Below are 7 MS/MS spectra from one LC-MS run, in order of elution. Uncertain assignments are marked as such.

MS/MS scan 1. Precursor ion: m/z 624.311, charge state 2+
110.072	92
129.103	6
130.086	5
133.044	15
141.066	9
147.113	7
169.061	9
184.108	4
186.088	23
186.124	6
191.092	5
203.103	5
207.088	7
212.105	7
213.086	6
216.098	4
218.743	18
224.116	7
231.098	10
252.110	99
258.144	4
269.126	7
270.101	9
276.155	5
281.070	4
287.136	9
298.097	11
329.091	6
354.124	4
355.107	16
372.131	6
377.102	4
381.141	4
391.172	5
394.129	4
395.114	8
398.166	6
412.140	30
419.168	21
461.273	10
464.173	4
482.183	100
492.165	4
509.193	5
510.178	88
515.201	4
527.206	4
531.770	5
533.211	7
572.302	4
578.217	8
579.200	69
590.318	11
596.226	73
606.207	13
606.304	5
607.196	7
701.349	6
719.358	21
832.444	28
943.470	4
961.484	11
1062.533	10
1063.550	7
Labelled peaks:
147.113	y1 +K
276.155	y2 +E
461.273	y3 +K(cam)
590.318	y4 +E
719.358	y5 +E
832.444	y6 +L
961.484	y7 +E
1062.533	y8 +T
531.770	y8^2
186.088	b2 +AN
287.136	b3 +T
129.103	y1-H2O
130.086	y1-NH3
258.144	y2-H2O
572.302	y4-H2O
701.349	y5-H2O
943.470	y7-H2O
169.061	b2-NH3
269.126	b3-H2O
398.166	b4-H2O
Proposed peptides:
1) ANTELEEK(cam)EK, probability 0.75
Measured neutral mass: 1246.607 Da

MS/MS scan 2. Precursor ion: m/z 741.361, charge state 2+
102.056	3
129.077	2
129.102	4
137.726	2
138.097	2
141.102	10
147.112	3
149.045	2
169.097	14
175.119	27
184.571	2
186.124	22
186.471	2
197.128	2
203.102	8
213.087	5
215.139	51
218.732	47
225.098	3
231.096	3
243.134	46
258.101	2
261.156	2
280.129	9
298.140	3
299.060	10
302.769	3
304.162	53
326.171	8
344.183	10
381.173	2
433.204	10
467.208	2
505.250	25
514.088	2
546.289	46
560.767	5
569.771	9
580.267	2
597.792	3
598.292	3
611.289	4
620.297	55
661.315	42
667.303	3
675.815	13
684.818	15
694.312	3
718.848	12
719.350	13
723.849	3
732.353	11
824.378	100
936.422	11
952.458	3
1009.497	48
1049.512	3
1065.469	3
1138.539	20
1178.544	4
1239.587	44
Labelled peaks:
175.119	y1 +R
304.162	y2 +E
433.204	y3 +E
546.289	y4 +L
661.315	y5 +D
824.378	y6 +Y
1009.497	y7 +K(cam)
505.250	y7^2
1138.539	y8 +E
569.771	y8^2
1239.587	y9 +T
620.297	y9^2
684.818	y10^2 +E
243.134	b2 +LE
344.183	b3 +T
936.422	b7
1049.512	b8 +L
560.767	y8-H2O^2
611.289	y9-H2O^2
675.815	y10-H2O^2
326.171	b3-H2O
215.139	a2
732.353	p-H2O^2
203.102	ET-CO internal
213.087	ET-H2O internal
231.096	ET internal
102.056	imm. E
Proposed peptides:
1) LETEK(cam)YDLEER, probability 0.75
Measured neutral mass: 1480.707 Da

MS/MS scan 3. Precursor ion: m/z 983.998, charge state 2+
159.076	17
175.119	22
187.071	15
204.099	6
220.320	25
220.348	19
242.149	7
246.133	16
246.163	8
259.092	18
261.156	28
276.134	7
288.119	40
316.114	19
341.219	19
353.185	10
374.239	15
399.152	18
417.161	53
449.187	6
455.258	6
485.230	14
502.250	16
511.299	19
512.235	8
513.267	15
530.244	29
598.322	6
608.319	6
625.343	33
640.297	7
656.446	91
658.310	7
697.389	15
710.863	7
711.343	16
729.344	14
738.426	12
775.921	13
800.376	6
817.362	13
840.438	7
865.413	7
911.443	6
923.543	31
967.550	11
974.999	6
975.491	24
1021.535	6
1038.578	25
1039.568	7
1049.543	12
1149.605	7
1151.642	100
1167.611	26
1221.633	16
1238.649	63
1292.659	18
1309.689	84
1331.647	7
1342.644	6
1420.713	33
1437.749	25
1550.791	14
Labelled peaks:
261.156	y2 +NK
374.239	y3 +L
511.299	y4 +H
625.343	y5 +N
738.426	y6 +I
923.543	y7 +K(cam)
1038.578	y8 +D
1167.611	y9 +E
1238.649	y10 +A
1309.689	y11 +A
1437.749	y12 +Q
775.921	y13^2 +L
840.438	y14^2 +E
159.076	b2 +TG
288.119	b3 +E
417.161	b4 +E
530.244	b5 +L
658.310	b6 +Q
729.344	b7 +A
800.376	b8 +A
1342.644	b12
608.319	y5-NH3
1021.535	y8-NH3
1149.605	y9-H2O
1221.633	y10-NH3
1292.659	y11-NH3
1420.713	y12-NH3
710.863	y12-NH3^2
399.152	b4-H2O
512.235	b5-H2O
640.297	b6-H2O
502.250	a5
974.999	p-H2O^2
975.491	p-NH3^2
187.071	GE internal
242.149	LQ internal
259.092	EE internal
316.114	GEE internal
Proposed peptides:
1) TGEELQAAEDK(cam)INHLNK, probability 0.75
Measured neutral mass: 1965.981 Da

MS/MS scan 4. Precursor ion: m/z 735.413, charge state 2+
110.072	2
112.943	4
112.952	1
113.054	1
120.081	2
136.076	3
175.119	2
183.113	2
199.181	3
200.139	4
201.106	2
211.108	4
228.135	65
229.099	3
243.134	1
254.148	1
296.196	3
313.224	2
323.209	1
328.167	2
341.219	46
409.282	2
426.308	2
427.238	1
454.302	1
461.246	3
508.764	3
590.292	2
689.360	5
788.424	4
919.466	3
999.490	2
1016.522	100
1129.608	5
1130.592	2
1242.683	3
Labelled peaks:
175.119	y1 +R
461.246	y4 +QTG
590.292	y5 +E
689.360	y6 +V
788.424	y7 +V
919.466	y8 +M
1016.522	y9 +P
508.764	y9^2
1129.608	y10 +I
1242.683	y11 +L
228.135	b2 +IN
341.219	b3 +L
454.302	b4 +I
999.490	y9-NH3
211.108	b2-NH3
323.209	b3-H2O
200.139	a2
313.224	a3
426.308	a4
201.106	PM-CO internal
229.099	PM internal
328.167	PMV internal
427.238	PMVV internal
Proposed peptides:
1) INLIPMVVEQTGR, probability 0.99
Formula: C64H112N18O19S; Bonds covered: 9 of 12; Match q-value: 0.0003; Measured neutral mass: 1468.811 Da; Residues whose order the peaks leave open: I1-N2, Q10-G12

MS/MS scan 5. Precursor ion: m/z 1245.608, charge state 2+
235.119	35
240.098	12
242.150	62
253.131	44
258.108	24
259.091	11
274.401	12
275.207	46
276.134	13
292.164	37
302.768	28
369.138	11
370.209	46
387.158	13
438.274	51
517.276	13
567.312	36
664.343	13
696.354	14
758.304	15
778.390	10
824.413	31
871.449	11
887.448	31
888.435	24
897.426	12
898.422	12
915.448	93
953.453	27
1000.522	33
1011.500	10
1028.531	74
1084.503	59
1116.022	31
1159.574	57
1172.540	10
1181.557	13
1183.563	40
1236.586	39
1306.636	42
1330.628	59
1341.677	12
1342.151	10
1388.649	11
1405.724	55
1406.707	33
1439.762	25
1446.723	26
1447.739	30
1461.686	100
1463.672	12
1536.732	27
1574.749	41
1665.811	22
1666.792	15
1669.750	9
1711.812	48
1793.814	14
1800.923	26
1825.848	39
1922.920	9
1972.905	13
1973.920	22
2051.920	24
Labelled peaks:
275.207	y2 +KK
438.274	y3 +Y
567.312	y4 +E
696.354	y5 +E
824.413	y6 +Q
953.453	y7 +E
1084.503	y8 +M
1183.563	y9 +V
1330.628	y10 +F
1461.686	y11 +M
1574.749	y12 +I
1711.812	y13 +H
1825.848	y14 +N
1972.905	y15 +F
242.150	b2 +LQ
370.209	b3 +Q
517.276	b4 +F
664.343	b5 +F
778.390	b6 +N
915.448	b7 +H
1028.531	b8 +I
1159.574	b9 +M
1306.636	b10 +F
1405.724	b11 +V
1536.732	b12 +M
1665.811	b13 +E
897.426	b14^2 +Q
1922.920	b15 +E
2051.920	b16 +E
1116.022	y17-NH3^2
898.422	b7-NH3
1011.500	b8-NH3
888.435	b14-H2O^2
887.448	a7
1236.586	p-NH3^2
240.098	EQ-H2O internal
258.108	EQ internal
259.091	EE internal
276.134	QF internal
292.164	YK internal
1973.920	y15+i
Proposed peptides:
1) LQQFFNHIMFVMEQEEYKK as its M+1 isotope, probability 0.99
Formula: C115H169N27O31S2; Bonds covered: 16 of 18; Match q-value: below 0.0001; Measured neutral mass: 2489.201 Da (M+1 peak); Residues whose order the peaks leave open: L1-Q2

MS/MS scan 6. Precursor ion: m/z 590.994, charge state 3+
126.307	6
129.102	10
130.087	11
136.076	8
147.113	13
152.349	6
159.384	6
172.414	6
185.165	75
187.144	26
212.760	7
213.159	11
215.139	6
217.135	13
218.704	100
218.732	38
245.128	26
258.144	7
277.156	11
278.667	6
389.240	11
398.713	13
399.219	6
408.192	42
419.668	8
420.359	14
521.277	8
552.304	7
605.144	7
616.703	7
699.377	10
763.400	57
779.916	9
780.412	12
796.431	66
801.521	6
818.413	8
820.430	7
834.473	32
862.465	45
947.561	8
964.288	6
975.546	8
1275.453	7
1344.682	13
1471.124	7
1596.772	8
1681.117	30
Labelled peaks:
147.113	y1 +K
389.240	y3 +LE
552.304	y4 +Y
699.377	y5 +F
796.431	y6 +P
398.713	y6^2
1344.682	y11
779.916	y13^2 +TL
213.159	b2 +LV
763.400	b7
862.465	b8 +V
975.546	b9 +I
129.102	y1-H2O
130.087	y1-NH3
258.144	y2-H2O
820.430	y14-H2O^2
185.165	a2
834.473	a8
947.561	a9
187.144	TL-CO internal
215.139	TL internal
217.135	PF-CO internal
245.128	PF internal
277.156	YL internal
408.192	PFY internal
521.277	IPFY internal
136.076	imm. Y
780.412	y13^2+i
Proposed peptides:
1) LVTLNAEVIPFYLEK with a sodium ion in place of a proton (+21.982 Da) (unlocalised), probability 0.90
From protein: Glutathione S-transferase S1 (GstS1, P41043); Position in protein: 164-178; Measured neutral mass: 1769.960 Da

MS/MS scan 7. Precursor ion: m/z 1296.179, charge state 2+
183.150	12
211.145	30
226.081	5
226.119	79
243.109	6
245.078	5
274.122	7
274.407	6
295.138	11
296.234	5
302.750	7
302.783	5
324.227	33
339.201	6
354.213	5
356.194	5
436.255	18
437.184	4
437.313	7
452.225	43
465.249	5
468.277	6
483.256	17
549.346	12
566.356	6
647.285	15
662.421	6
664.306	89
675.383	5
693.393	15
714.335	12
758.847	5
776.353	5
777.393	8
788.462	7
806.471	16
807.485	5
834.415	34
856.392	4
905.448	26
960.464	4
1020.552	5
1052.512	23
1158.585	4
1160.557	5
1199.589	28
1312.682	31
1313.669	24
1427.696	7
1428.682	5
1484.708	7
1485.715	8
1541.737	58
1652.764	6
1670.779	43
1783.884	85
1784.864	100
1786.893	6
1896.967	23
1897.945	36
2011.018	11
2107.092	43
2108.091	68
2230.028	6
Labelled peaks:
452.225	y3 +NYR
664.306	y5 +PD
777.393	y6 +L
834.415	y7 +G
905.448	y8 +A
1052.512	y9 +F
1199.589	y10 +F
1312.682	y11 +I
1427.696	y12 +D
1484.708	y13 +G
1541.737	y14 +G
1670.779	y15 +E
1783.884	y16 +L
1896.967	y17 +I
2107.092	y19 +PL
483.256	b5
693.393	b7 +PL
806.471	b8 +I
647.285	y5-NH3
1652.764	y15-H2O
465.249	b5-H2O
675.383	b7-H2O
788.462	b8-H2O
183.150	PL-CO internal
211.145	PL internal
226.119	PQ internal
324.227	PLI internal
339.201	QPL internal
436.255	PQPL internal
437.313	PLIL internal
566.356	PLILE internal
662.421	PQPLIL internal
1485.715	y13+i
2108.091	y19+i
Proposed peptides:
1) LGSPQPLILEGGDIFFAGLPDNYR as its M+2 isotope, probability 0.99
Formula: C120H181N29O35; Bonds covered: 15 of 23; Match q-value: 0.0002; Measured neutral mass: 2590.343 Da (M+2 peak); Residues whose order the peaks leave open: L1-Q5, P6-L7, P20-D21, N22-R24

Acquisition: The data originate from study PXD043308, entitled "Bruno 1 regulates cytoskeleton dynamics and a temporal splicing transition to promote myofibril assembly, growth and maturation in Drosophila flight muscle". The sample was prepared from Drosophila melanogaster. Recorded for this sample: material: flight muscle. Enzyme: trypsin. Data were collected with HCD fragmentation on Q Exactive HF.